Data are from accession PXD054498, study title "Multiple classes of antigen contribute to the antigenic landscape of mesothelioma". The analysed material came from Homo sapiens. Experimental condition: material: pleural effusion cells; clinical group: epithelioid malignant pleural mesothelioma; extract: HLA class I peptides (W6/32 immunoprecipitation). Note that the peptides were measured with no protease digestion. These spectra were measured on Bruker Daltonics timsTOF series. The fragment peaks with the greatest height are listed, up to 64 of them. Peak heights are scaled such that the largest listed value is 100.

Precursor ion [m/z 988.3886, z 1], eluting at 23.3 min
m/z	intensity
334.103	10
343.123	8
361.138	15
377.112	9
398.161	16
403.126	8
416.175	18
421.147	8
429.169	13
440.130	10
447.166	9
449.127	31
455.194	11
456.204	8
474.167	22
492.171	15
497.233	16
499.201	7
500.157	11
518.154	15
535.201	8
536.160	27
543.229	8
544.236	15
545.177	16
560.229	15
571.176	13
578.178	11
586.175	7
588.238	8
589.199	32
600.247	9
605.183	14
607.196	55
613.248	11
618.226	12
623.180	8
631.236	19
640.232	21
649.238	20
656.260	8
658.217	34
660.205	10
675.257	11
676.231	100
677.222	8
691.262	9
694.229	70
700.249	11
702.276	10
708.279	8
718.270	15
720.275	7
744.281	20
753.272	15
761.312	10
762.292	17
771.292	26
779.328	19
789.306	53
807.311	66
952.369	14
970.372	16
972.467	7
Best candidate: ASDSMDSLY, probability 0.99
Mods: none
Molecular formula: C40H61N9O18S
Theoretical neutral mass: 987.3855 Da
Error: -4.3 ppm
Backbone bonds with an ion: 4 of 8
Measured neutral mass: 987.381 Da
Stretches of unproven order: A1-M5
Fragment matches:
334.103	10	internal-DSM
343.123	8	b4-H2O
361.138	15	?
377.112	9	?
398.161	16	?
403.126	8	?
416.175	18	?
421.147	8	?
429.169	13	?
440.130	10	?
447.166	9	?
449.127	31	internal-DSMD
455.194	11	?
456.204	8	?
474.167	22	?
492.171	15	b5
497.233	16	?
499.201	7	?
500.157	11	?
518.154	15	?
535.201	8	?
536.160	27	?
543.229	8	?
544.236	15	?
545.177	16	?
560.229	15	?
571.176	13	?
578.178	11	?
586.175	7	?
588.238	8	?
589.199	32	?
600.247	9	?
605.183	14	?
607.196	55	b6
613.248	11	?
618.226	12	?
623.180	8	?
631.236	19	?
640.232	21	?
649.238	20	?
656.260	8	?
658.217	34	?
660.205	10	?
675.257	11	?
676.231	100	?
677.222	8	?
691.262	9	?
694.229	70	b7
700.249	11	?
702.276	10	?
708.279	8	?
718.270	15	?
720.275	7	?
744.281	20	?
753.272	15	?
761.312	10	?
762.292	17	?
771.292	26	?
779.328	19	a8
789.306	53	b8-H2O
807.311	66	b8
952.369	14	?
970.372	16	precursor-H2O
972.467	7	?